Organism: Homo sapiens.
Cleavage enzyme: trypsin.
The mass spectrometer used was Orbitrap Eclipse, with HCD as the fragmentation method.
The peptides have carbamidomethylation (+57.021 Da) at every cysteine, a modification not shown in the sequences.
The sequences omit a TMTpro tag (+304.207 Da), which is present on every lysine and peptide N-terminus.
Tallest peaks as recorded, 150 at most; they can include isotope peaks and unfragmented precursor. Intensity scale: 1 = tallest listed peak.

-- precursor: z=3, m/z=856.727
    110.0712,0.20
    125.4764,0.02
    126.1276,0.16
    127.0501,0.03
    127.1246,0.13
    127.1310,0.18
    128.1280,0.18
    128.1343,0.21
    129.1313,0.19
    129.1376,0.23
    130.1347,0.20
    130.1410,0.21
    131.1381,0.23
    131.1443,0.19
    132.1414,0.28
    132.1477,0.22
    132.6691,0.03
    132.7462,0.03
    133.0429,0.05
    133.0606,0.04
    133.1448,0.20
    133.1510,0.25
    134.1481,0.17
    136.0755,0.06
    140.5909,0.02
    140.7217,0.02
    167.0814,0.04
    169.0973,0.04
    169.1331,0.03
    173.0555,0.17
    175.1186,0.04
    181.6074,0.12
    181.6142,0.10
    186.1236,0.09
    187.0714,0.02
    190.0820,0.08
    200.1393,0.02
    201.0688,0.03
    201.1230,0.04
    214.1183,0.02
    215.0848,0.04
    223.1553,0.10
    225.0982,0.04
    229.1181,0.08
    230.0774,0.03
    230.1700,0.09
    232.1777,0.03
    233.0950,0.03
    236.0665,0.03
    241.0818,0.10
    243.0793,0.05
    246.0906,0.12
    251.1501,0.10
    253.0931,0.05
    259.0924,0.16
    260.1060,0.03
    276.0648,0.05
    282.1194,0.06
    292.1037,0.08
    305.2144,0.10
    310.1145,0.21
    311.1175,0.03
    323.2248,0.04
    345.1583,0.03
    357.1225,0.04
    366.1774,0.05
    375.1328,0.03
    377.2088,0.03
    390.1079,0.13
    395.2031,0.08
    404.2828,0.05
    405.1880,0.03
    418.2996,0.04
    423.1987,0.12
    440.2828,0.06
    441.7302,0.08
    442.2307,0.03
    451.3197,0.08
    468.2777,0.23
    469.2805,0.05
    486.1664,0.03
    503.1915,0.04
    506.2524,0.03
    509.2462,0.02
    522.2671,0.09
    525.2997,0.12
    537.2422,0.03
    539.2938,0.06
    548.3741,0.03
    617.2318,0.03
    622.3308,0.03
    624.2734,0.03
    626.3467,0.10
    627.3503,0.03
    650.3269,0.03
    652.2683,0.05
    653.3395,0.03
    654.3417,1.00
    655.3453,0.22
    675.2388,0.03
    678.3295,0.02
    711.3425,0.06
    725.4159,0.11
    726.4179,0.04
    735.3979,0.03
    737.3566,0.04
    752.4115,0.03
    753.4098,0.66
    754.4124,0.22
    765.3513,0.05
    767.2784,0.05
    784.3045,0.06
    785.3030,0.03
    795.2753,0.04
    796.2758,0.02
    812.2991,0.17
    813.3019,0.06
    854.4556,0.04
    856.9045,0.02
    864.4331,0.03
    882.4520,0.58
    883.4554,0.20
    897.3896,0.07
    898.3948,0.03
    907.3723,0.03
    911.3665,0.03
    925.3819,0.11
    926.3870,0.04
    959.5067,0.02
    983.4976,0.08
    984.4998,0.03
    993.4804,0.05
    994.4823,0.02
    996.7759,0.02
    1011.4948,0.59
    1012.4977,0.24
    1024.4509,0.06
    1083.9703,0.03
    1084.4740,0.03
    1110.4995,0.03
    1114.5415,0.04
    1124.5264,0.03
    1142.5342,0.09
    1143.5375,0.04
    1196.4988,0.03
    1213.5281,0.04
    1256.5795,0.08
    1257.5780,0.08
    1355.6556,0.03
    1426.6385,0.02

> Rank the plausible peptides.
  YGEVEEMNVCDNLGDHLVGN (0.99)

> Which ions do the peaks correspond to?
654.34 b3; 753.41 b4; 1011.49 b6; 882.45 b5; 132.14 tag reporter; 133.15 tag reporter; 1012.50 b6 M+1; 129.14 tag reporter; 131.14 tag reporter; 468.28 b1; 132.15 tag reporter; 754.41 b4 M+1; 655.35 b3 M+1; 130.14 tag reporter; 310.11 GDH internal; 128.13 tag reporter; 110.07 Imm-H; 130.13 tag reporter; 883.46 b5 M+1; 133.14 tag reporter; 131.14 tag reporter; 129.13 tag reporter; 127.13 tag reporter; 128.13 tag reporter; 173.06 y2-NH3; 134.15 tag reporter; 259.09 EE internal; 126.13 tag reporter; 127.12 tag reporter; 390.11 CDN internal; 525.30 b2; 246.09 MN internal; 423.20 LGDH internal; 725.42 a4; 305.21 intact tag; 626.35 a3; 251.15 HL internal; 241.08 EE-H2O internal; 223.16 HL-CO internal; 522.27 y5-NH3; 186.12 NV-CO internal; 1142.53 b7; 190.08 y2; 1256.58 b8; 1257.58 b8 M+1; 229.12 EV internal; 983.50 a6; 711.34 y7; 539.29 y5; 136.08 Imm-Y; 440.28 a1; 253.09 DH internal; 993.48 b6-H2O; 366.18 DHL internal; 276.06 CD internal; 133.04 Imm-C(cam); 469.28 b1 M+1; 503.19 CDNL internal; 357.12 EMN-H2O internal; 1143.54 b7 M+1; 201.12 EV-CO internal; 854.46 a5; 225.10 DH-CO internal; 726.42 a4 M+1; 1213.53 y11; 1114.54 a7; 1196.50 y11-NH3; 984.50 a6 M+1; 1083.97 b16^2+; 627.35 a3 M+1; 375.13 EMN internal; 311.12 GDH internal M+1; 1084.47 b16^2+ M+1; 1355.66 b9; 735.40 b4-H2O; 230.08 DN internal; 345.16 MNV internal; 260.11 VC internal; 1124.53 b7-H2O; 187.07 GE internal; 1426.64 y13; 214.12 NV internal; 994.48 b6-H2O M+1

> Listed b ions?
b1, b2, b3, b4, b5, b6, b7, b8, b9 and b16.

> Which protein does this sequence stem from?
Splicing factor U2AF 35 kDa subunit (U2AF1, Q01081), residues 93 to 112.

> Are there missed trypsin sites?
None.